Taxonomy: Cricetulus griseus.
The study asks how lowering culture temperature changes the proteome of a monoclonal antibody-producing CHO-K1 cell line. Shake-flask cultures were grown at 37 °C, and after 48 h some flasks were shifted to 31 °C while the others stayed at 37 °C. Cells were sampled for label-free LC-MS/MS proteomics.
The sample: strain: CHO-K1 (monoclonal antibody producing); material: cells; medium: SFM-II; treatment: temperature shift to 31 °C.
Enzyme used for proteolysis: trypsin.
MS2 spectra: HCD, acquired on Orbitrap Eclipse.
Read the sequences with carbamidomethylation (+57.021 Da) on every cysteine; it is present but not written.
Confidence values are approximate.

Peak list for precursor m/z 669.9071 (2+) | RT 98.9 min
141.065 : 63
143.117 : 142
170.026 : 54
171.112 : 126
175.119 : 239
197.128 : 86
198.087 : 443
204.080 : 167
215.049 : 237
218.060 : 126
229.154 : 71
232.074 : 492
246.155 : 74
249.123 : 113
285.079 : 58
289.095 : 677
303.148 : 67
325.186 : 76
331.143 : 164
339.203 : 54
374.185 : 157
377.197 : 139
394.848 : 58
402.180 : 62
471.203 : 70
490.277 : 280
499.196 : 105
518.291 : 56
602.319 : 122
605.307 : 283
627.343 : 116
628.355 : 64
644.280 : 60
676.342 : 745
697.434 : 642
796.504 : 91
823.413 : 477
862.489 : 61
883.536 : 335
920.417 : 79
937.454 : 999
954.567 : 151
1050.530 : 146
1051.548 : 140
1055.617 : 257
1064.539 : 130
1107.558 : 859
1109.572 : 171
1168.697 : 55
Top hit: GLLTASVPAQLLR
Reliability: 99%
Modified residues: none | Chemical formula: C60H107N17O17 | Theoretical neutral mass: 1337.8031 Da | Matched intensity: 20% | Cleavage: one end was not made by the enzyme | Stretches of unproven order: G1-L2, P8-L12
Annotation: 175.119: y(1), 697.434: y(6), 796.504: y(7), 883.536: y(8), 954.567: y(9), 1055.617: y(10), 1168.697: y(11), 171.112: b(2), 143.117: a(2)